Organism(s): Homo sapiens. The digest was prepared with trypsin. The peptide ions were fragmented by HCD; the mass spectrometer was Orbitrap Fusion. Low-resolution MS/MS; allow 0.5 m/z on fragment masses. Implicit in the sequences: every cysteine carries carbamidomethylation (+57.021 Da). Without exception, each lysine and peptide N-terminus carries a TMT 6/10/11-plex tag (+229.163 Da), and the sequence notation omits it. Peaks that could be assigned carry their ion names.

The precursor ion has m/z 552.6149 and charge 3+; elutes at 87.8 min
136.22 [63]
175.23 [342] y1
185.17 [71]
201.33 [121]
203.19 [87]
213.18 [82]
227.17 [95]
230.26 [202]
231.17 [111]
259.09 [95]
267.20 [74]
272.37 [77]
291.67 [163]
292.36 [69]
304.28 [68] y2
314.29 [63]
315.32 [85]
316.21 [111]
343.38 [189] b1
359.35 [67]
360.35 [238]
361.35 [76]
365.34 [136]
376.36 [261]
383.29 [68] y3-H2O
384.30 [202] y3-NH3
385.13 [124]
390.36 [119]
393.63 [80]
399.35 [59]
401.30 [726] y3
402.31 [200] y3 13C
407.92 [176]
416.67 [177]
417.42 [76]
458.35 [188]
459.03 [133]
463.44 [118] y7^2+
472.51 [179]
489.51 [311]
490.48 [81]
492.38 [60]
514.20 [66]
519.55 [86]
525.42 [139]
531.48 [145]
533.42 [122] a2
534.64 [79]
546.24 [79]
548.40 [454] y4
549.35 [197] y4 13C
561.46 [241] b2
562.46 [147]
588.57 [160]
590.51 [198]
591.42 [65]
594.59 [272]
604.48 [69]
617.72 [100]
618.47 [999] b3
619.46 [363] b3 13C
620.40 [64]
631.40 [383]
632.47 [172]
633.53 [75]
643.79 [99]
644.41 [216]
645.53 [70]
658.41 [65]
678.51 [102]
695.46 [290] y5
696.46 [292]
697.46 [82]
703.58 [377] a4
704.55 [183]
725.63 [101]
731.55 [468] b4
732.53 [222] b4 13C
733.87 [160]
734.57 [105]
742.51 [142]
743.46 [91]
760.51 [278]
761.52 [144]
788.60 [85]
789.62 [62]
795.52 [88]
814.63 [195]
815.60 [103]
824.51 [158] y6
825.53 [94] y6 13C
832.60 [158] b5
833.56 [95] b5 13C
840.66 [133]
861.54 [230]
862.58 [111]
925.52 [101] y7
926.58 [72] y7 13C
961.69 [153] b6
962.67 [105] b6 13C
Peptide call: LW(diox)GLTEM(ox)FPER
Chance of being right: 0.90
Modifications: dioxidation on W2 and oxidation on M7; Elemental formula: C72[13C]4H115N16[15N]O22S; Monoisotopic mass: 1654.8228 Da; Bond coverage: 10 of 10; Order taken from the database: none